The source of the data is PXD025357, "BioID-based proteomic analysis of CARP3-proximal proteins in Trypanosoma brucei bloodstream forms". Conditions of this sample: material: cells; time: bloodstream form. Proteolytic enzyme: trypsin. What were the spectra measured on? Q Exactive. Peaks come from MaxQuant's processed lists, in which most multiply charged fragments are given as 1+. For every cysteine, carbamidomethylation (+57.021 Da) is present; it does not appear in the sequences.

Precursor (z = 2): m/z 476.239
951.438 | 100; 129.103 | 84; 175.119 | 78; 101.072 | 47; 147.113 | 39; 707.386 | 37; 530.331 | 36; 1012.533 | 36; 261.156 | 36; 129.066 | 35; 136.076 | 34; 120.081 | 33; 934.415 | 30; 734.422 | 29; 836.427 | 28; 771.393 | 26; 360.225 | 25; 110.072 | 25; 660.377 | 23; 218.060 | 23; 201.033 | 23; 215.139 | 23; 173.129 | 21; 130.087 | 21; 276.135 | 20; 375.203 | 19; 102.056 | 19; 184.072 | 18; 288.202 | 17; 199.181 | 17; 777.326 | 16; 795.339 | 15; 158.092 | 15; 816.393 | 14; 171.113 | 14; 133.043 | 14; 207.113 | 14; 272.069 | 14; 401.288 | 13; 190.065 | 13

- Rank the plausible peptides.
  {"GCGFAVVNK": 0.99}

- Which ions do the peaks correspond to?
  147.113  y1
261.156  y2
360.225  y3
530.331  y5
734.422  y7
218.060  b2
129.103  y1-H2O
130.087  y1-NH3
660.377  y6-NH3
190.065  a2
276.135  internal GFA
375.203  internal GFAV
120.081  imm. F
133.043  imm. C(cam)

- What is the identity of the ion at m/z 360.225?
  Peak at m/z 360.225, assigned y3: the last 3 residues (VNK), charge 1+.

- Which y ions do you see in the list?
  y1, y2, y3, y5 and y7.

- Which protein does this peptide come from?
  Valine--tRNA ligase, mitochondrial (Tb06.26G9.740, Q587B4), residues 886 to 894.

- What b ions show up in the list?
  b2.